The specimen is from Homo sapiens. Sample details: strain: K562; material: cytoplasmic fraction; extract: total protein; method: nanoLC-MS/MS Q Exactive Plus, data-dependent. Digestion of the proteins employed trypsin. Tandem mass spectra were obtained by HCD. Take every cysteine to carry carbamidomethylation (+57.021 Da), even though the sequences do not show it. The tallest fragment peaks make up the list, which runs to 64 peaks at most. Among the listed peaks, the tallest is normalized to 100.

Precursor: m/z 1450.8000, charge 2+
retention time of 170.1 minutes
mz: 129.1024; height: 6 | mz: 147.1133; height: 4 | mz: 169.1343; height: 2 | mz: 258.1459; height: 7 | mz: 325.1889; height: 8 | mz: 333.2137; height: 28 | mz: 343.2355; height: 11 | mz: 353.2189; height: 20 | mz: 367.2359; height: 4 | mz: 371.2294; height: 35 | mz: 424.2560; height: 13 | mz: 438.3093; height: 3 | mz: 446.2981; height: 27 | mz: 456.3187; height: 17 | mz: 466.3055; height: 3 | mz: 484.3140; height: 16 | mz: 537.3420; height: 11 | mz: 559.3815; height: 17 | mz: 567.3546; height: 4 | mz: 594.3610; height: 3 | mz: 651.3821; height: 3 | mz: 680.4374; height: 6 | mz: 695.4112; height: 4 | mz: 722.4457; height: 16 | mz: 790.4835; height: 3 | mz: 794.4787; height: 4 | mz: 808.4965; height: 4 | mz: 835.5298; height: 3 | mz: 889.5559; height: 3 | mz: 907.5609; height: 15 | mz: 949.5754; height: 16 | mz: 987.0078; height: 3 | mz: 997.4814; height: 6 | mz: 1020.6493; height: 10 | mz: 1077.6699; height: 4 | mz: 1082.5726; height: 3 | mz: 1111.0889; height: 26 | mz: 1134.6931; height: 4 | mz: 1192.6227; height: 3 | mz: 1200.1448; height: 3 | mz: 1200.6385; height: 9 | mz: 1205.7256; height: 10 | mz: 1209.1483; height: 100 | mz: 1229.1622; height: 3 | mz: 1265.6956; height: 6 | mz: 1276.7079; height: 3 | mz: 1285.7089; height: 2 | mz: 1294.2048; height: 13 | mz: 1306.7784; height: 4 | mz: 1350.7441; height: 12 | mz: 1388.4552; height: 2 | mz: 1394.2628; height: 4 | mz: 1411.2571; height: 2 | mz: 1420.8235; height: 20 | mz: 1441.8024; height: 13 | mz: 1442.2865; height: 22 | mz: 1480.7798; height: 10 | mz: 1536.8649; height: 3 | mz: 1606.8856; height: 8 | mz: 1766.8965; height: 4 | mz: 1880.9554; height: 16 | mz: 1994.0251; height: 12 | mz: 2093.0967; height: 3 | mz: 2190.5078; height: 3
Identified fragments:
y1: 147.1133
y3: 333.2137
y4: 446.2981
y5: 559.3815
y6: 722.4457
y7: 835.5298
y8: 949.5754
y9: 1077.6699
y11: 1205.7256
y12: 1306.7784
y13: 1420.8235
y15: 1606.8856
y16: 1766.8965
y17: 1880.9554
y18: 1994.0251
y19: 2093.0967
y20++: 1082.5726
y21++: 1111.0889
y23++: 1209.1483
y24++: 1265.6956
y25++: 1294.2048
y26++: 1350.7441
y27++: 1394.2628
b4: 371.2294
b5: 484.3140
b7: 680.4374
b9: 808.4965
b10: 907.5609
b11: 1020.6493
b12: 1134.6931
b15: 1480.7798
y1-H2O: 129.1024
y23-H2O++: 1200.1448
y23-NH3++: 1200.6385
b4-H2O: 353.2189
b5-H2O: 466.3055
b9-H2O: 790.4835
b10-H2O: 889.5559
b13-H2O: 1276.7079
a4: 343.2355
a5: 456.3187
p-H2O++: 1441.8024
p-NH3++: 1442.2865
internal-SLG: 258.1459
internal-PVGA: 325.1889
internal-GLPV: 367.2359
internal-PVGAV: 424.2560
internal-PVGAVI: 537.3420
Peptide matches:
1) ISLGLPVGAVINCADNTGAKNLYIISVK, probability 0.99
PTMs: only the fixed ones
Molecular formula: C129H218N34O39S
Bond coverage: 23 of 27
Source protein: Large ribosomal subunit protein uL14 (RPL23, P62829)
Protein positions: 16-43
Species: Homo sapiens
Precursor neutral mass: 2899.585 Da